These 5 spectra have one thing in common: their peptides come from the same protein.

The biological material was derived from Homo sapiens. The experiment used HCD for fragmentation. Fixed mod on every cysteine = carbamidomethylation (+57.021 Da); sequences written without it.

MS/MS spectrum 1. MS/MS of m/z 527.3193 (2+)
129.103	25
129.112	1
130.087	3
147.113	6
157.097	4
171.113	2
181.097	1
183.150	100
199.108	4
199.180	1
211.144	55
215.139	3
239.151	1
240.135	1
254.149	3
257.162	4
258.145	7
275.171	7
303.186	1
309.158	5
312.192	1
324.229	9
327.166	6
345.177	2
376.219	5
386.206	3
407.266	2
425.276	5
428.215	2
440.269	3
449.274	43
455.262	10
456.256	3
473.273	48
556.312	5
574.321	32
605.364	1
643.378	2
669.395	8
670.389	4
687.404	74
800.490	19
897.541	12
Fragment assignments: {"129.103": "a2", "130.087": "y1-NH3", "147.113": "y1", "157.097": "b2", "171.113": "internal-TP-CO", "181.097": "internal-TP-H2O", "183.150": "internal-PI-CO", "199.108": "internal-TP", "211.144": "internal-PI", "215.139": "internal-IT", "254.149": "b3", "257.162": "y2-H2O", "258.145": "y2-NH3", "275.171": "y2", "309.158": "internal-PTQ-H2O", "312.192": "internal-ITP", "324.229": "internal-PII", "327.166": "internal-PTQ", "376.219": "y3", "425.276": "internal-PIIT", "428.215": "internal-TPTQ", "440.269": "y8-H2O^2", "449.274": "y8^2", "455.262": "y4-H2O", "473.273": "y4", "556.312": "y5-H2O", "574.321": "y5", "669.395": "y6-H2O", "687.404": "y6", "800.490": "y7", "897.541": "y8"}
Leading candidate: GVPIITPTQK (very strong, 99%)

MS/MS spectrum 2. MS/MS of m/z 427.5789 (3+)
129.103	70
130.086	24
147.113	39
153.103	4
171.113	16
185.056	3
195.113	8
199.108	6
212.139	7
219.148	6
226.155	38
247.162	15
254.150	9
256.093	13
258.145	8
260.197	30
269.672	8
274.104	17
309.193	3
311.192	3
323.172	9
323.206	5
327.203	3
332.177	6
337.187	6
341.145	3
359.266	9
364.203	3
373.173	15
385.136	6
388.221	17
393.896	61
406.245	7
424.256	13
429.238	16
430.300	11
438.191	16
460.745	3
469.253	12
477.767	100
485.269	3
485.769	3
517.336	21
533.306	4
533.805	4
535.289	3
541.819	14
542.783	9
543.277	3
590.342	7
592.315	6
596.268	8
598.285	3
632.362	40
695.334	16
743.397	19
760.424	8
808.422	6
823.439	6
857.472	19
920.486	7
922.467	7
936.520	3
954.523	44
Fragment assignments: {"129.103": "y1-H2O", "130.086": "y1-NH3", "147.113": "y1", "171.113": "a2", "195.113": "internal-PP", "199.108": "b2", "226.155": "internal-PK", "256.093": "internal-DSA-H2O", "258.145": "internal-SAV", "260.197": "y2", "274.104": "internal-DSA", "309.193": "b3-H2O", "323.172": "internal-PPQ", "323.206": "internal-PKP", "327.203": "b3", "341.145": "internal-PQD", "359.266": "y3", "373.173": "internal-DSAV", "393.896": "y11^3", "406.245": "b4-H2O", "424.256": "b4", "429.238": "y8^2", "430.300": "y4", "469.253": "y9-NH3^2", "477.767": "y9^2", "517.336": "y5", "533.306": "y10-NH3^2", "533.805": "y10-NH3^2 M+1", "541.819": "y10^2", "590.342": "y11^2", "596.268": "internal-PPQDSA", "598.285": "internal-PQDSAV", "632.362": "y6", "743.397": "y7-NH3", "760.424": "y7", "857.472": "y8", "922.467": "b9", "936.520": "y9-H2O", "954.523": "y9"}
Leading candidate: TPKPPQDSAVIK (very strong, 99%)

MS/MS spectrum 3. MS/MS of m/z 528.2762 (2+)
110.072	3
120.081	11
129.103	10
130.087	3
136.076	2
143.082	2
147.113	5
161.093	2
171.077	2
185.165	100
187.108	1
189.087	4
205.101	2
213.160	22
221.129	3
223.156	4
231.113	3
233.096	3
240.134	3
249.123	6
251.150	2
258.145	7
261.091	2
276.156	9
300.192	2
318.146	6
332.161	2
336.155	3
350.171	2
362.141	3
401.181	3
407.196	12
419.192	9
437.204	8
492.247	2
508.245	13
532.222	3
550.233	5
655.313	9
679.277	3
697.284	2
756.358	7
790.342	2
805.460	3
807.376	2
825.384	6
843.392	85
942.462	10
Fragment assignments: {"120.081": "F immonium", "129.103": "y1-H2O", "130.087": "y1-NH3", "147.113": "y1", "161.093": "internal-ST-CO", "171.077": "internal-ST-H2O", "185.165": "a2", "187.108": "internal-VS", "189.087": "internal-ST", "205.101": "internal-TM-CO", "213.160": "b2", "221.129": "internal-TF-CO", "231.113": "internal-TF-H2O", "233.096": "internal-TM", "249.123": "internal-TF", "258.145": "y2-H2O", "261.091": "internal-ME", "276.156": "y2", "300.192": "b3", "318.146": "internal-STF-H2O", "332.161": "internal-TFT-H2O", "336.155": "internal-STF", "350.171": "internal-TFT", "362.141": "internal-TME", "407.196": "y3", "437.204": "internal-STFT", "508.245": "y4", "655.313": "y5", "756.358": "y6", "825.384": "y7-H2O", "843.392": "y7", "942.462": "y8"}
Leading candidate: LVSTFTMEK (very strong, 99%)

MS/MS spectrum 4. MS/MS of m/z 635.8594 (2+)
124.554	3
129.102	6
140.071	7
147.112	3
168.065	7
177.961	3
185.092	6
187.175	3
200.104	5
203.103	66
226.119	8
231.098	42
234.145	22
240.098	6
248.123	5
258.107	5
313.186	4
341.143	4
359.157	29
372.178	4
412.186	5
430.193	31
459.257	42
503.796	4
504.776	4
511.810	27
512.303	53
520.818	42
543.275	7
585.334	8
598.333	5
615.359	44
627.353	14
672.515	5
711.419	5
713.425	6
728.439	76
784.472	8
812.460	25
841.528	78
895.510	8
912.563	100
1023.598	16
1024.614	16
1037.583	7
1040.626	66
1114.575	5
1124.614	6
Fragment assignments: {"129.102": "y1-H2O", "147.112": "y1", "200.104": "internal-QA", "203.103": "a2", "226.119": "internal-PQ", "231.098": "b2", "234.145": "y2", "240.098": "internal-EQ-H2O", "258.107": "internal-EQ", "313.186": "internal-QAL", "341.143": "b3-H2O", "359.157": "b3", "412.186": "b4-H2O", "430.193": "b4", "459.257": "y4", "511.810": "y9-H2O^2", "512.303": "y9-NH3^2", "520.818": "y9^2", "543.275": "b5", "585.334": "y10^2", "598.333": "y5-NH3", "615.359": "y5", "627.353": "parent-NH3^2", "711.419": "y6-NH3", "728.439": "y6", "784.472": "a7", "812.460": "b7", "841.528": "y7", "912.563": "y8", "1023.598": "y9-NH3", "1037.583": "b9", "1040.626": "y9", "1124.614": "b10"}
Leading candidate: TEQALLRPQSK (very strong, 99%)

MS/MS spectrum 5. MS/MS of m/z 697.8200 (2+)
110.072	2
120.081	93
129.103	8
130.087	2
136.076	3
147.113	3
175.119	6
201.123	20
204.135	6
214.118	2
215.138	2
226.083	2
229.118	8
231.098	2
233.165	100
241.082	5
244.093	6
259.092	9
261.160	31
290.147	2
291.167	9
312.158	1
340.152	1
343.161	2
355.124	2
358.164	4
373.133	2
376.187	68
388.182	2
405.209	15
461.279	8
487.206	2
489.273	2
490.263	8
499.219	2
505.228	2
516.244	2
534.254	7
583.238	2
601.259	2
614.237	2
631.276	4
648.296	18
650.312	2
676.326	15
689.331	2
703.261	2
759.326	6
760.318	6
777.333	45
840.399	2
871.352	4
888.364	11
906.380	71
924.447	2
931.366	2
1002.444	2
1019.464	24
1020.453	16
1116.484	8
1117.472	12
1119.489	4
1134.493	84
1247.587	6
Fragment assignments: {"120.081": "F immonium", "129.103": "y1-H2O", "130.087": "y1-NH3", "147.113": "y1", "201.123": "internal-LD-CO", "204.135": "y2", "226.083": "internal-EN-H2O", "229.118": "internal-LD", "231.098": "internal-EE-CO", "233.165": "a2", "241.082": "internal-EE-H2O", "244.093": "internal-EN", "259.092": "internal-EE", "261.160": "b2", "291.167": "y3", "340.152": "internal-DIE-H2O", "355.124": "internal-EEN-H2O", "358.164": "internal-DIE", "373.133": "internal-EEN", "376.187": "b3", "388.182": "y4-NH3", "405.209": "y4", "461.279": "a4", "487.206": "internal-DIEE", "489.273": "b4", "516.244": "y5-H2O", "534.254": "y5", "648.296": "y6", "759.326": "y7-H2O", "760.318": "y7-NH3", "777.333": "y7", "888.364": "y8-H2O", "906.380": "y8", "1002.444": "y9-NH3", "1019.464": "y9", "1116.484": "y10-H2O", "1117.472": "y10-NH3", "1134.493": "y10", "1247.587": "y11"}
Leading candidate: FLDIEENENSGK (strong, 90%)

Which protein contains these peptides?
Pleckstrin homology domain-containing family A member 1 (PLEKHA1, Q9HB21).

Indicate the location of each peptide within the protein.
FLDIEENENSGK (13-24), GVPIITPTQK (148-157), TPKPPQDSAVIK (183-194), LVSTFTMEK (333-341), TEQALLRPQSK (371-381).

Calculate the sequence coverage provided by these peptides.
Covered: 54 of 404 residues = 13%.